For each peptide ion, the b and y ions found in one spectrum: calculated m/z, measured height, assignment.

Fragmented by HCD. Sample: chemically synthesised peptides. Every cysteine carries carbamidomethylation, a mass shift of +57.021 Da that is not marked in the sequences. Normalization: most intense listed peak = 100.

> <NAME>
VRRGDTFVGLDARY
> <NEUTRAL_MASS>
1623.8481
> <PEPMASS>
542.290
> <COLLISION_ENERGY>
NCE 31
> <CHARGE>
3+
• 182.081 21 (y1)
• 206.643 2 (b3^2)
• 235.153 1 (b4^2)
• 256.177 1 (b2)
• 292.667 100 (b5^2)
• 338.182 1 (y2)
• 343.191 7 (b6^2)
• 347.680 1 (y6^2)
• 397.214 1 (y7^2)
• 409.219 84 (y3)
• 412.278 1 (b3)
• 416.725 9 (b7^2)
• 466.259 9 (b8^2)
• 494.770 6 (b9^2)
• 524.246 7 (y4)
• 551.312 5 (b10^2)
• 584.326 1 (b5)
• 608.825 100 (b11^2)
• 637.330 2 (y5)
• 644.344 3 (b12^2)
• 685.347 1 (y12^2)
• 694.352 16 (y6)
• 722.394 1 (b13^2)
• 793.420 4 (y7)
• 832.442 1 (b7)
• 940.489 2 (y8)
• 1041.536 10 (y9)
• 1213.585 1 (y11)

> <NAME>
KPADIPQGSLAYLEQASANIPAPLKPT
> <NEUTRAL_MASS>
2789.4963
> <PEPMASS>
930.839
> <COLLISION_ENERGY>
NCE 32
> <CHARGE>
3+
• 217.118 88 (y2)
• 226.155 24 (b2)
• 297.192 4 (b3)
• 345.213 67 (y3)
• 412.219 12 (b4)
• 447.738 6 (b9^2)
• 504.280 5 (b10^2)
• 525.303 76 (b5)
• 539.798 17 (b11^2)
• 555.350 81 (y5)
• 621.330 26 (b12^2)
• 626.387 8 (y6)
• 677.872 12 (b13^2)
• 723.440 100 (y7)
• 742.393 10 (b14^2)
• 750.414 11 (b7)
• 806.422 10 (b15^2)
• 807.436 7 (b8)
• 836.524 11 (y8)
• 841.941 15 (b16^2)
• 885.457 3 (b17^2)
• 894.468 15 (b9)
• 920.976 4 (b18^2)
• 950.567 19 (y9)
• 977.997 5 (b19^2)
• 1007.552 19 (b10)
• 1021.604 20 (y10)
• 1034.539 14 (b20^2)
• 1078.589 53 (b11)
• 1108.636 38 (y11)
• 1179.673 33 (y12)
• 1223.652 5 (b24^2)
• 1241.652 49 (b12)
• 1307.732 14 (y13)
• 1354.737 25 (b13)
• 1436.774 9 (y14)
• 1483.779 23 (b14)
• 1549.858 6 (y15)
• 1611.838 6 (b15)
• 1682.875 4 (b16)

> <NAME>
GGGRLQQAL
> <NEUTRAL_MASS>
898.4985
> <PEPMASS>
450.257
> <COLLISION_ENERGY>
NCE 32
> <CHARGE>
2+
• 115.050 10 (b2)
• 132.102 75 (y1)
• 172.072 1 (b3)
• 203.139 44 (y2)
• 221.132 6 (b5^2)
• 285.161 35 (b6^2)
• 328.173 26 (b4)
• 349.191 16 (b7^2)
• 384.709 7 (b8^2)
• 441.257 20 (b5)
• 569.315 100 (b6)
• 697.374 94 (b7)
• 768.411 39 (b8)
• 785.463 4 (y7)

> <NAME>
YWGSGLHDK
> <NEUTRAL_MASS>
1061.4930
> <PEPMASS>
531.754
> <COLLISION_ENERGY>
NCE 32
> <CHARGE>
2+
• 147.113 2 (y1)
• 262.140 4 (y2)
• 328.672 1 (y6^2)
• 350.150 14 (b2)
• 357.182 1 (y7^2)
• 399.199 13 (y3)
• 407.171 1 (b3)
• 450.222 7 (y8^2)
• 512.283 2 (y4)
• 569.304 5 (y5)
• 656.336 7 (y6)
• 713.358 100 (y7)
• 801.368 1 (b7)
• 899.437 20 (y8)
• 916.395 1 (b8)

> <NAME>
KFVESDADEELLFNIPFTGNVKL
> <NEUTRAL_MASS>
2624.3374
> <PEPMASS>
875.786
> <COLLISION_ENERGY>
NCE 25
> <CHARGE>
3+
• 132.102 1 (y1)
• 260.197 10 (y2)
• 276.171 1 (b2)
• 359.265 2 (y3)
• 438.253 11 (y8^2)
• 473.308 1 (y4)
• 494.795 2 (y9^2)
• 504.282 2 (b4)
• 511.227 1 (b9^2)
• 530.330 3 (y5)
• 575.749 8 (b10^2)
• 591.314 1 (b5)
• 625.351 2 (y11^2)
• 631.377 4 (y6)
• 632.291 15 (b11^2)
• 681.893 1 (y12^2)
• 688.833 15 (b12^2)
• 706.341 1 (b6)
• 762.367 7 (b13^2)
• 777.378 1 (b7)
• 778.446 2 (y7)
• 819.388 13 (b14^2)
• 875.499 100 (y8)
• 875.930 48 (b15^2)
• 892.405 2 (b8)
• 988.583 5 (y9)
• 1021.447 2 (b9)
• 1102.625 10 (y10)
• 1150.490 8 (b10)
• 1183.581 3 (b21^2)
• 1249.694 6 (y11)
• 1263.574 11 (b11)
• 1376.658 6 (b12)
• 1523.726 1 (b13)

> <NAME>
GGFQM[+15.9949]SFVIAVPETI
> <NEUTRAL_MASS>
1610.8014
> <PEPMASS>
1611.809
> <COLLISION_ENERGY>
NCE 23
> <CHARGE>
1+
• 771.313 3 (b7)
• 870.381 9 (b8)
• 983.466 16 (b9)
• 1054.503 23 (b10)
• 1153.571 100 (b11)
• 1480.714 2 (b14)

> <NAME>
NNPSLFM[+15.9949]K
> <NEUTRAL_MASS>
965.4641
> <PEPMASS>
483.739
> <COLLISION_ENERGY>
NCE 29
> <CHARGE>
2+
• 147.113 8 (y1)
• 229.093 39 (b2)
• 294.148 17 (y2)
• 326.146 2 (b3)
• 369.696 50 (y6^2)
• 426.718 2 (y7^2)
• 441.217 25 (y3)
• 554.301 12 (y4)
• 641.333 24 (y5)
• 738.385 100 (y6)
• 852.428 1 (y7)

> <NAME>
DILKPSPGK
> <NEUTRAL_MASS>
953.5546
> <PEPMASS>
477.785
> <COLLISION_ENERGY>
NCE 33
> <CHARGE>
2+
• 147.113 14 (y1)
• 204.134 10 (y2)
• 229.118 60 (b2)
• 243.140 1 (y5^2)
• 301.187 66 (y3)
• 307.187 4 (y6^2)
• 327.695 1 (b6^2)
• 342.202 8 (b3)
• 363.729 12 (y7^2)
• 376.221 1 (b7^2)
• 388.219 10 (y4)
• 420.271 9 (y8^2)
• 470.297 1 (b4)
• 485.272 100 (y5)
• 567.350 2 (b5)
• 613.367 39 (y6)
• 654.382 6 (b6)
• 726.451 54 (y7)
• 751.435 1 (b7)
• 808.456 2 (b8)
• 839.535 1 (y8)

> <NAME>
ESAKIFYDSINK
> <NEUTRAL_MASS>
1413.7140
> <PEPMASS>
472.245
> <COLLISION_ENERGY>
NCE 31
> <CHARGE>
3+
• 147.113 21 (y1)
• 261.156 79 (y2)
• 370.185 4 (y6^2)
• 374.240 24 (y3)
• 461.272 64 (y4)
• 564.308 5 (y9^2)
• 576.299 100 (y5)
• 599.827 5 (y10^2)
• 739.362 45 (y6)
• 886.430 17 (y7)
• 999.515 9 (y8)

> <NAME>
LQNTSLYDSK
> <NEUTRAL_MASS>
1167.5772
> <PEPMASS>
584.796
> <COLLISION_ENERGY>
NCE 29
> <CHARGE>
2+
• 147.113 3 (y1)
• 234.145 19 (y2)
• 242.150 45 (b2)
• 349.172 14 (y3)
• 356.193 5 (b3)
• 457.241 2 (b4)
• 512.235 16 (y4)
• 528.254 6 (y9^2)
• 625.319 9 (y5)
• 712.351 24 (y6)
• 813.399 19 (y7)
• 927.442 100 (y8)
• 1055.500 6 (y9)

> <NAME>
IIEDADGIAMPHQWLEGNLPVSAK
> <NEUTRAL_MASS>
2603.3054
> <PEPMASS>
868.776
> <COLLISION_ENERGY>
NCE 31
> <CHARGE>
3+
• 147.113 12 (y1)
• 218.150 8 (y2)
• 227.175 100 (b2)
• 305.182 38 (y3)
• 356.218 16 (b3)
• 471.245 16 (b4)
• 501.303 96 (y5)
• 514.293 3 (y10^2)
• 542.282 4 (b5)
• 614.387 9 (y6)
• 657.309 5 (b6)
• 696.335 3 (b13^2)
• 714.330 9 (b7)
• 728.430 5 (y7)
• 739.891 17 (y13^2)
• 785.452 20 (y8)
• 788.418 48 (y14^2)
• 827.415 14 (b8)
• 853.938 15 (y15^2)
• 889.456 15 (y16^2)
• 898.452 4 (b9)
• 914.494 18 (y9)
• 974.509 16 (y18^2)
• 1027.578 16 (y10)
• 1032.023 8 (y19^2)
• 1067.541 5 (y20^2)
• 1125.055 7 (y21^2)
• 1126.545 8 (b11)
• 1213.658 20 (y11)
• 1341.716 7 (y12)
• 1478.775 5 (y13)
• 1575.828 22 (y14)
• 1706.868 3 (y15)

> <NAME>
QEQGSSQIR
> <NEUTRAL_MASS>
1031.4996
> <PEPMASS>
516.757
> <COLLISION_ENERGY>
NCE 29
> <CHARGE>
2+
• 175.119 56 (y1)
• 258.108 34 (b2)
• 288.203 32 (y2)
• 388.206 9 (y7^2)
• 416.262 13 (y3)
• 503.294 53 (y4)
• 590.326 32 (y5)
• 647.347 100 (y6)
• 775.406 87 (y7)